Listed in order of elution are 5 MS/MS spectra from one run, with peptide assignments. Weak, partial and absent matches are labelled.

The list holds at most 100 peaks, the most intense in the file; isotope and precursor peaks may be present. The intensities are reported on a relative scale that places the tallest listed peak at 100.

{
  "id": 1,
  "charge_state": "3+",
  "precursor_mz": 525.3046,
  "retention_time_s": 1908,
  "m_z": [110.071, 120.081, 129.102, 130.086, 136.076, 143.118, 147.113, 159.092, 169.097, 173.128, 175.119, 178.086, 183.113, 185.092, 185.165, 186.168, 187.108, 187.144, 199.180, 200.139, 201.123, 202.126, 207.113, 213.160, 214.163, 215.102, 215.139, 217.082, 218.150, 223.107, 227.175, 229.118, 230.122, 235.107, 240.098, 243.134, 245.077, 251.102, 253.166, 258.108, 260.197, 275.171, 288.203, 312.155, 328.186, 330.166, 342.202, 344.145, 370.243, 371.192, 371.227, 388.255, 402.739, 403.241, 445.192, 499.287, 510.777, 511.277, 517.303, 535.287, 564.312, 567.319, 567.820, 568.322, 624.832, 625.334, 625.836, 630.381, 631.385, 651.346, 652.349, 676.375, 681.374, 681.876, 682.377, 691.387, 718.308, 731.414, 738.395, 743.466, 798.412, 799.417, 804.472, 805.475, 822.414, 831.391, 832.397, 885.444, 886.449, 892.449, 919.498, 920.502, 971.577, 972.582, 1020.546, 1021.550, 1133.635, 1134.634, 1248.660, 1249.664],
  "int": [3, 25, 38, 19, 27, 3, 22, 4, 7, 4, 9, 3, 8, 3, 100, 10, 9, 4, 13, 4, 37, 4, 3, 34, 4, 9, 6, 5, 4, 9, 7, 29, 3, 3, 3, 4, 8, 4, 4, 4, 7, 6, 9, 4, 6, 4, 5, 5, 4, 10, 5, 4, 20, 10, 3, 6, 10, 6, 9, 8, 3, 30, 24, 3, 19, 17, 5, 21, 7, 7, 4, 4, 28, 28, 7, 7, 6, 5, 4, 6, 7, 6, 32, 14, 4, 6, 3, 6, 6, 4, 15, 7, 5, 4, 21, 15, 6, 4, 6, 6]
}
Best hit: no reliable match

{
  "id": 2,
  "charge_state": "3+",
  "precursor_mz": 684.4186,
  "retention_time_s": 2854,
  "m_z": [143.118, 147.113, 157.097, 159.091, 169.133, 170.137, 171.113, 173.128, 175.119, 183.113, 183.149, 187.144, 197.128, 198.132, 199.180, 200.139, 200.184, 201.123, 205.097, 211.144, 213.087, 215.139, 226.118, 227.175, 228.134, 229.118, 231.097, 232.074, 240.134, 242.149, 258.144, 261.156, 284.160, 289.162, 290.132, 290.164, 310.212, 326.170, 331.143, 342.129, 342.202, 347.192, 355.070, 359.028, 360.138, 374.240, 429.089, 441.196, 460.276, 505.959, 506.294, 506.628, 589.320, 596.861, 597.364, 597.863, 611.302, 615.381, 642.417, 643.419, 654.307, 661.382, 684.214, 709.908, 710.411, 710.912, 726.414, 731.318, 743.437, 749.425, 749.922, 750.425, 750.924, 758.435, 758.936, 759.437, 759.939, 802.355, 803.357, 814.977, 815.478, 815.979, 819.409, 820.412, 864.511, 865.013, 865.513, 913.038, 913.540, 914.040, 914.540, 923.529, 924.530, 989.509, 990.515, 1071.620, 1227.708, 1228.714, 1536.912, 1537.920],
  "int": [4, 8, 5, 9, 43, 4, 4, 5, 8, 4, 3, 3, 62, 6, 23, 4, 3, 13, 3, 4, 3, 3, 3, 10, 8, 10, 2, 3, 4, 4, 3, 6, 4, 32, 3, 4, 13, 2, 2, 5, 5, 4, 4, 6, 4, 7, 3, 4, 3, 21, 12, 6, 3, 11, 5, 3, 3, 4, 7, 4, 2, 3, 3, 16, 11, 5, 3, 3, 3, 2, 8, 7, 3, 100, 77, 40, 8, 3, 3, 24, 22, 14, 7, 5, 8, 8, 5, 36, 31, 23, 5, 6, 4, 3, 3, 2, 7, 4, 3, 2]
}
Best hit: IIPVLPPELRPLVPLDGGR
Probability correct: 75%
Runners-up: none
Fragment annotation: y1+ +R = 175.119, y3+ +GG = 289.162, y9+ = 923.529, y11++ +LR = 596.861, y12++ +E = 661.382, y13++ +P = 709.908, y14++ +P = 758.435, y15++ +L = 814.977, y16++ +V = 864.511, y17++ +P = 913.038, b2+ +II = 227.175, y14-H2O++ = 749.425, y14-NH3++ = 749.922, a2+ = 199.180, int(PV-CO) = 169.133, int(IP-CO) = 183.149, int(PV) = 197.128, int(LD-CO) = 201.123, int(IP) = 211.144, int(LD) = 229.118, int(IPV) = 310.212, int(PLD) = 326.170, int(PV-CO) M+1 = 170.137, int(PV) M+1 = 198.132, a2+ M+1 = 200.184, y3+ M+1 = 290.164, y11++ M+1 = 597.364, y11++ M+2 = 597.863, y13++ M+1 = 710.411, y13++ M+2 = 710.912, y14-NH3++ M+1 = 750.425, y14-NH3++ M+2 = 750.924, y14++ M+1 = 758.936, y14++ M+2 = 759.437, y14++ M+3 = 759.939, y15++ M+1 = 815.478, y15++ M+2 = 815.979, y16++ M+1 = 865.013, y16++ M+2 = 865.513, y17++ M+1 = 913.540, y17++ M+2 = 914.040, y17++ M+3 = 914.540, y9+ M+1 = 924.530

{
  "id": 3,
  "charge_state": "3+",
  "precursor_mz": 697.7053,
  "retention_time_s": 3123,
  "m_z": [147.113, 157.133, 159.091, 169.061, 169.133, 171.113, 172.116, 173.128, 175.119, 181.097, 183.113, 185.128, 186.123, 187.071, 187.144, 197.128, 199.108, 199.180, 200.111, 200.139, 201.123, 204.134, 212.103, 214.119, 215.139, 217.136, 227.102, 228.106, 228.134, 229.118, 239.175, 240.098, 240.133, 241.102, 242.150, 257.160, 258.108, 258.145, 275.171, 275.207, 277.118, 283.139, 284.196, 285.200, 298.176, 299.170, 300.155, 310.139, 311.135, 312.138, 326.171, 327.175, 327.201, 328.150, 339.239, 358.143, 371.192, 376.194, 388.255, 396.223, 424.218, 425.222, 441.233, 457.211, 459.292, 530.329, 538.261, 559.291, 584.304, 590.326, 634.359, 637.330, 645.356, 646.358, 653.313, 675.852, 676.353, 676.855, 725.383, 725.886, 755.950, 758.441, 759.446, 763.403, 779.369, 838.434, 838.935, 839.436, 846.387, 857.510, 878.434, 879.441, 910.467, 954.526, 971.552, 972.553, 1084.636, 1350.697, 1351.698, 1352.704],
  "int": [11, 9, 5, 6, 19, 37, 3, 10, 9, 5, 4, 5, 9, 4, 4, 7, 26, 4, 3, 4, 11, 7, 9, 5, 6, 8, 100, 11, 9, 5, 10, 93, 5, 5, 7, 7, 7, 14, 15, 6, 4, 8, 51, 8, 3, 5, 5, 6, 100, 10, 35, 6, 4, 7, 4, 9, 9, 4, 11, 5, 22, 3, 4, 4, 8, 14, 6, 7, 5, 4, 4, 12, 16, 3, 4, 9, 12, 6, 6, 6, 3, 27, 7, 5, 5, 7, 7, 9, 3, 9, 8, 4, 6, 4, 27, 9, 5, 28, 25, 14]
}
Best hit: GILMPEVPTELFEEMVKK isolated at M+1
Probability correct: 99%
Runners-up: none
Fragment annotation: y1+ +K = 147.113, y2+ +K = 275.207, y5+ +EMV = 634.359, y6+ +E = 763.403, y7+ +F = 910.467, y11+ = 1350.697, y11++ = 675.852, y12++ +V = 725.383, y14++ +PE = 838.434, b2+ +GI = 171.113, b3+ +L = 284.196, b2+ M+1 = 172.116, b3+ M+1 = 285.200, y11++ M+1 = 676.353, y11++ M+2 = 676.855, y12++ M+1 = 725.886, y14++ M+1 = 838.935, y14++ M+2 = 839.436, y11+ M+1 = 1351.698, y11+ M+2 = 1352.704

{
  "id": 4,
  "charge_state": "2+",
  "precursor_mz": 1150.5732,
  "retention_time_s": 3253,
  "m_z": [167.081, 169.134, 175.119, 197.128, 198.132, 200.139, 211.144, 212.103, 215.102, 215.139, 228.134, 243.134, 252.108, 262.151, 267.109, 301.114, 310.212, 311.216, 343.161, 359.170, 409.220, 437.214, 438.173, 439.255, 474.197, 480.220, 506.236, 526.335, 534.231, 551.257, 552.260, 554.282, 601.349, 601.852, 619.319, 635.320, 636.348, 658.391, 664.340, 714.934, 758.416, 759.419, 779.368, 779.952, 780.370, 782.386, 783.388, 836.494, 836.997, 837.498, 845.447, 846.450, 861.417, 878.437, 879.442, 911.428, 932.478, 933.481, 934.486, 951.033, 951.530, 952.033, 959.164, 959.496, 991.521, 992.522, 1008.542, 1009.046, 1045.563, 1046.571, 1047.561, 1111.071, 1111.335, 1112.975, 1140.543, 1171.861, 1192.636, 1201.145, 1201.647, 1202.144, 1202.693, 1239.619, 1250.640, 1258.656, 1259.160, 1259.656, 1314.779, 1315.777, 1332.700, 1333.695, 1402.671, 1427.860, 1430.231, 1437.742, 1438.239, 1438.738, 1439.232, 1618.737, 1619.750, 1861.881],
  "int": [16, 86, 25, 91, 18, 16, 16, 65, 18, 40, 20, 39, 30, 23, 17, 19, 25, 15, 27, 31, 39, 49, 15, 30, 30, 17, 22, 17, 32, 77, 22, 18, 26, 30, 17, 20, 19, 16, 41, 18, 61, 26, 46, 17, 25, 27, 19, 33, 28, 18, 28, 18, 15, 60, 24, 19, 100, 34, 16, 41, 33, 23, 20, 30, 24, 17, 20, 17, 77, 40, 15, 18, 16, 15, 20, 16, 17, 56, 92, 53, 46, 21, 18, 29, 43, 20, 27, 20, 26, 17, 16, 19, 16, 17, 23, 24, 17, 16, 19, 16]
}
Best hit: EIPVIEDTYVDIEFGTGC[+57.0215]LK isolated at M+2
Probability correct: 65%
Runners-up: none
Fragment annotation: y6+ = 635.320, y7+ +F = 782.386, y8+ +E = 911.428, b2+ +EI = 243.134, b4+ +PV = 439.255, a2+ = 215.139, y7+ M+1 = 783.388

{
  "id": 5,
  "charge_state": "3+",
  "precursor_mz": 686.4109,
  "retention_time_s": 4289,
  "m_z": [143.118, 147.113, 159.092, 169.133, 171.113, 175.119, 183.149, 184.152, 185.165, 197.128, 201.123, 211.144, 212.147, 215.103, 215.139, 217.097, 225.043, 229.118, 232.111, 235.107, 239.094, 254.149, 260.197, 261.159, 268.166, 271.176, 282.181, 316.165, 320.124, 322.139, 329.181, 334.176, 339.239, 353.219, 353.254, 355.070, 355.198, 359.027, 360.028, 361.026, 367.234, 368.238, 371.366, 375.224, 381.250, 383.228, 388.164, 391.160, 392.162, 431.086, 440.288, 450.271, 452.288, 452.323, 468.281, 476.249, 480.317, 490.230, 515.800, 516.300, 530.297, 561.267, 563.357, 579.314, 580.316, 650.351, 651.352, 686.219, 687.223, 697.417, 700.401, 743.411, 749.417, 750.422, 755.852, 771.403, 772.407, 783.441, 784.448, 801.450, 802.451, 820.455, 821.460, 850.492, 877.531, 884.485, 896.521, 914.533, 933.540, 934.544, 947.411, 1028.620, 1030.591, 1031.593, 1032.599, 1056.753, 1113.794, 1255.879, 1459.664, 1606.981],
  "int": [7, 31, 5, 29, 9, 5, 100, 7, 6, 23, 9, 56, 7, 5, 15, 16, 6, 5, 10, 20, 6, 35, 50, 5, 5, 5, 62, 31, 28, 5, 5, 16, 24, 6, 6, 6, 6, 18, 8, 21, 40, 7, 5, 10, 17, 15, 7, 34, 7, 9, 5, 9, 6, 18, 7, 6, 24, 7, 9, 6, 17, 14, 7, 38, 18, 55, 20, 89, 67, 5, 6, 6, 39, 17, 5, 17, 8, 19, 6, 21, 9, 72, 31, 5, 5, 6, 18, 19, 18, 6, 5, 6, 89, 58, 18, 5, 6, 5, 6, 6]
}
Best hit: no confident match

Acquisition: Protease: trypsin. Acquired on Q Exactive with HCD.